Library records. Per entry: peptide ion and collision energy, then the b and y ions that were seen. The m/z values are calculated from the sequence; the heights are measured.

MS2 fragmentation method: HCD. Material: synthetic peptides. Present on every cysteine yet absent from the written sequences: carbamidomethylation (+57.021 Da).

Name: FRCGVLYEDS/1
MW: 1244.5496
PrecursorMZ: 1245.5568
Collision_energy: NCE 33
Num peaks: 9
304.177 164 b2
464.207 79 b3
513.183 48 y4
521.229 80 b4
620.297 56 b5
733.381 69 b6
1025.487 249 b8
1098.488 42 y9
1140.514 999 b9

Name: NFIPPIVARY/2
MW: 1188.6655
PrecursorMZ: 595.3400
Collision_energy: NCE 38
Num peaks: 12
182.081 9 y1
262.119 266 b2
338.182 18 y2
359.716 111 y6(2+)
375.203 171 b3
408.242 168 y7(2+)
409.219 24 y3
508.288 83 y4
621.372 63 y5
718.425 268 y6
815.477 999 y7
928.561 82 y8

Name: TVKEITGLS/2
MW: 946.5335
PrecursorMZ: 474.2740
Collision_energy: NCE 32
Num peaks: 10
106.050 908 y1
201.123 388 b2
219.134 210 y2
329.218 47 b3
336.700 47 b6(2+)
458.261 241 b4
571.345 125 b5
672.393 50 b6
729.414 999 b7
747.425 341 y7

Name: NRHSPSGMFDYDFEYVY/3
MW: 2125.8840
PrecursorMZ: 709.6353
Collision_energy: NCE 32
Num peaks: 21
182.081 396 y1
271.151 63 b2
281.150 148 y2
408.210 57 b3
434.198 50 b8(2+)
495.242 143 b4
507.732 14 b9(2+)
565.246 312 b10(2+)
646.777 92 b11(2+)
679.327 20 b6
704.291 999 b12(2+)
736.349 21 b7
777.825 332 b13(2+)
842.346 853 b14(2+)
867.389 72 b8
923.878 168 b15(2+)
1014.457 49 b9
1129.484 94 b10
1292.548 20 b11
1407.575 83 b12
1683.686 13 b14

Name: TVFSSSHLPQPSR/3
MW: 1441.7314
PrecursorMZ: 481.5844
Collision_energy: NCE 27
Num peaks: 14
175.119 56 y1
201.123 264 b2
292.661 26 y5(2+)
359.204 53 y3
417.733 37 y7(2+)
461.249 33 y8(2+)
487.262 18 y4
504.765 74 y9(2+)
522.256 20 b5
548.281 215 y10(2+)
584.315 289 y5
621.815 999 y11(2+)
671.349 39 y12(2+)
697.399 55 y6

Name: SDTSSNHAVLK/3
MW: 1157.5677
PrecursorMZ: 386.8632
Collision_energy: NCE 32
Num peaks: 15
147.113 999 y1
203.066 626 b2
260.197 463 y2
284.184 53 y5(2+)
304.114 45 b3
341.206 65 y6(2+)
359.265 132 y3
384.722 194 y7(2+)
428.238 324 y8(2+)
430.302 220 y4
478.762 59 y9(2+)
567.361 189 y5
681.404 142 y6
768.436 224 y7
855.468 170 y8

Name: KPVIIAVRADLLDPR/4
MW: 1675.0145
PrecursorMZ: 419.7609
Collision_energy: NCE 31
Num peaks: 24
136.589 14 y2(2+)
175.119 107 y1
194.103 6 y3(2+)
226.155 40 b2
250.645 5 y4(2+)
272.172 999 y2
325.223 74 b3
387.199 43 y3
400.219 2 y7(2+)
438.307 214 b4
439.303 53 b8(2+)
474.821 2 b9(2+)
500.283 12 y4
527.804 10 y9(2+)
532.335 361 b10(2+)
551.392 38 b5
563.322 25 y10(2+)
588.877 181 b11(2+)
619.864 5 y11(2+)
622.429 9 b6
645.419 11 b12(2+)
799.431 5 y7
1063.662 8 b10
1176.746 2 b11

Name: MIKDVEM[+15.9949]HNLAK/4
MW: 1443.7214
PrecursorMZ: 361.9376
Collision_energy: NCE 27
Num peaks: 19
147.113 999 y1
218.150 684 y2
245.132 91 b2
291.672 209 y5(2+)
331.234 315 y3
365.189 251 y6(2+)
400.873 301 y10(3+)
429.711 221 y7(2+)
438.568 612 y11(3+)
445.277 485 y4
479.245 239 y8(2+)
488.254 95 b4
536.758 997 y9(2+)
557.755 149 b9(2+)
582.336 356 y5
600.806 984 y10(2+)
729.371 169 y6
858.414 163 y7
863.400 122 b7